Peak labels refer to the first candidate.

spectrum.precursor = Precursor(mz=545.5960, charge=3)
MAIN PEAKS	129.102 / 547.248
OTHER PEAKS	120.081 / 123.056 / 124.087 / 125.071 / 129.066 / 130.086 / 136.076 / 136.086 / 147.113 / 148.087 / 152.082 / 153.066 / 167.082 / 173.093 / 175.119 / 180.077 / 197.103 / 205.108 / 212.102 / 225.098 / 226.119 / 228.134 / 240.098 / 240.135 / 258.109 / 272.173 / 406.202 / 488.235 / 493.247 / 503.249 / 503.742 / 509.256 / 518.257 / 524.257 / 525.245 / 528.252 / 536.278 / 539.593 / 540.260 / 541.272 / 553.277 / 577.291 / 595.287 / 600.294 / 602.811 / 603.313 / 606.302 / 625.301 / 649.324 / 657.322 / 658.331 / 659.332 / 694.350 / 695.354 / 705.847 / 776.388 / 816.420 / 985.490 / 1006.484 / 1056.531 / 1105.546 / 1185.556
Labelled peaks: y1 = 175.119 | b2 = 225.098 | y11 2+ = 705.847 | y7 = 985.490 | Y immonium = 136.076 | y4 = 595.287 | p-H2O 3+ = 539.593 | y7 2+ = 493.247 | a2 = 197.103 | y8 = 1056.531 | y9 = 1185.556 | y10 2+ = 657.322 | y5 = 694.350
What it could be:
1. HSPQEAPH(+57.02)VQYER: 75%

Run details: Species in the dataset: Homo sapiens and Mus musculus. Sample conditions: strain: hiPSC-derived induced neurons; material: induced neurons; time: 3 weeks; extract: postsynaptic density fraction. Proteins were subjected to digestion with trypsin. Fragment spectra were generated by HCD and measured on Q Exactive.